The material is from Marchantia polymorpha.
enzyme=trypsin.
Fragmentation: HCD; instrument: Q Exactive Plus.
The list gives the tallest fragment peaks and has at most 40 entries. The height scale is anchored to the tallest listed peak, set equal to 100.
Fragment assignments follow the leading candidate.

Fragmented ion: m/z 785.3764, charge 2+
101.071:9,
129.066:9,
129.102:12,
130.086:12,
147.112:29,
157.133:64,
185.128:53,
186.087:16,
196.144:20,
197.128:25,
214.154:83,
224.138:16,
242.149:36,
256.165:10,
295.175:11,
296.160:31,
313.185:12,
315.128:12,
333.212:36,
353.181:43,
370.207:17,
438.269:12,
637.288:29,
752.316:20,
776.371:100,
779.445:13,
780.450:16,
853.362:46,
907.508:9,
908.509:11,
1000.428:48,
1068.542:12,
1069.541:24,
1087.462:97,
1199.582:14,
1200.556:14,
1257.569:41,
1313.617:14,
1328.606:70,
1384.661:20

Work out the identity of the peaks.
y6: 637.288
y7: 752.316
y8: 853.362
y9: 1000.428
y10: 1087.462
y11: 1200.556
y12: 1257.569
y13: 1328.606
b2: 242.149
b3: 313.185
b4: 370.207
b2-H2O: 224.138
b3-H2O: 295.175
b3-NH3: 296.160
b4-NH3: 353.181
a1: 101.071
a2: 214.154
p-H2O^2: 776.371
internal AG: 129.066
internal IA-CO: 157.133
internal IA: 185.128

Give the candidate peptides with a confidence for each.
QIAGLSFTDSNSSSR
Chance of being right: 0.99
Lower-ranked matches: none close

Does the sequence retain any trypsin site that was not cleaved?
None were missed.

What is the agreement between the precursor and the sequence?
The expected m/z is 785.3788, making the error -3.1 ppm.

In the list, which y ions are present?
y6, y7, y8, y9, y10, y11, y12 and y13.